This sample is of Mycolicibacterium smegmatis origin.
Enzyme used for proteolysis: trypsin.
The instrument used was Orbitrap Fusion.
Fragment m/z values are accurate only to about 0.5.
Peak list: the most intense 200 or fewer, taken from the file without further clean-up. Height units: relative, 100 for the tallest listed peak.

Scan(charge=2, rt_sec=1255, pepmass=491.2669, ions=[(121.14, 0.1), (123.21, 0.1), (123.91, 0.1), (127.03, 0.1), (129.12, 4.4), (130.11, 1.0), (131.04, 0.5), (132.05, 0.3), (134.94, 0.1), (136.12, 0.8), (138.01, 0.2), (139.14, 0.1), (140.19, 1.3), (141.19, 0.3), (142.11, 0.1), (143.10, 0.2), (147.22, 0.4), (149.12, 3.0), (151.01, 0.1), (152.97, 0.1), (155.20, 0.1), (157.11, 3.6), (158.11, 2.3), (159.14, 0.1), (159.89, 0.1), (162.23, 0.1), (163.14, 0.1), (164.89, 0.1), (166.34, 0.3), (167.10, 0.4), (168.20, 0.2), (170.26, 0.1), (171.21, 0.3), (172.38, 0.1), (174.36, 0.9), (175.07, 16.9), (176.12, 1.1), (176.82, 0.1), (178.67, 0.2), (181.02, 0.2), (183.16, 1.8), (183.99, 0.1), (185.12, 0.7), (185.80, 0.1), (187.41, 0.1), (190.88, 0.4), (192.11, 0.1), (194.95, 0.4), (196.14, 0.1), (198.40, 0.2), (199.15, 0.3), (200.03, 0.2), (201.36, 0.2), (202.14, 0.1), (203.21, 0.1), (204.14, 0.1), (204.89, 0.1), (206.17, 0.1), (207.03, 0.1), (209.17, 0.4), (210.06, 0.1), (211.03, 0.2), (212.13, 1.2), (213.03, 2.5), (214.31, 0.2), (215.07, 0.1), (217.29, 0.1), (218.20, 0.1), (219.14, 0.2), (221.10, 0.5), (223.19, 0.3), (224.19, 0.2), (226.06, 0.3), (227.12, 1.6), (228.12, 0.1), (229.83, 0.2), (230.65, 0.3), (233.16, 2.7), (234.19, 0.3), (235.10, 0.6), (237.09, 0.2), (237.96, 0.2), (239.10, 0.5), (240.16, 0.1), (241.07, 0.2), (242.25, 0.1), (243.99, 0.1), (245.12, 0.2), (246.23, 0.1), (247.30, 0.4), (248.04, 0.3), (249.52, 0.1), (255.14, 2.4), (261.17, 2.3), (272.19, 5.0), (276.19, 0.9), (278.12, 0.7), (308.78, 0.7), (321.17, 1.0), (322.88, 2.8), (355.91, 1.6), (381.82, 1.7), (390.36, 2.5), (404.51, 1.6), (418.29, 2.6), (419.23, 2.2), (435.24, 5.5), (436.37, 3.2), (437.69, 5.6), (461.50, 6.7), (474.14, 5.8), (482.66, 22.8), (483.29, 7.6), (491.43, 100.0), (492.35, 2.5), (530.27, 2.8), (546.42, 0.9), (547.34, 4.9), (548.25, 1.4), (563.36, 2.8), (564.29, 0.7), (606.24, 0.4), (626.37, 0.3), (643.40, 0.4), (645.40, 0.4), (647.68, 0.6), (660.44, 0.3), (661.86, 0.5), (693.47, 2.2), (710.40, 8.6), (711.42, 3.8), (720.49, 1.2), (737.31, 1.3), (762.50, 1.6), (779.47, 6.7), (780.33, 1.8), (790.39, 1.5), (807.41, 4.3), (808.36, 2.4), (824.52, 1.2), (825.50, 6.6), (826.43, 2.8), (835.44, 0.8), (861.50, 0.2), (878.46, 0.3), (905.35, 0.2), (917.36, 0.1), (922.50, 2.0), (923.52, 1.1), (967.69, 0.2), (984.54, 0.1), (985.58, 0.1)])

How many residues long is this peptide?
7 residues.

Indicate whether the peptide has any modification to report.
No, none.

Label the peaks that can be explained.
  175.07 y1 +R
  435.24 y3 +PY
  563.36 y4 +K
  710.40 y5 +F
  355.91 y5++
  825.50 y6 +D
  272.19 b2 +RD
  419.23 b3 +F
  547.34 b4 +K
  322.88 b5++ +P
  807.41 b6 +Y
  157.11 y1-H2O
  321.17 y2-NH3
  418.29 y3-NH3
  693.47 y5-NH3
  255.14 b2-NH3
  530.27 b4-NH3
  790.39 b6-NH3
  129.12 a1
  779.47 a6
  482.66 precursor-H2O++
  136.12 immonium Y
  548.25 b4 iso1
  564.29 y4 iso1
  711.42 y5 iso1
  826.43 y6 iso1

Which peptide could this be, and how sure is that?
RDFKPYR
Reliability: 99%

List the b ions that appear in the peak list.
b2, b3, b4, b5 and b6.

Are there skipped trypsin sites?
Missed cleavages: 1; C-terminal to R1.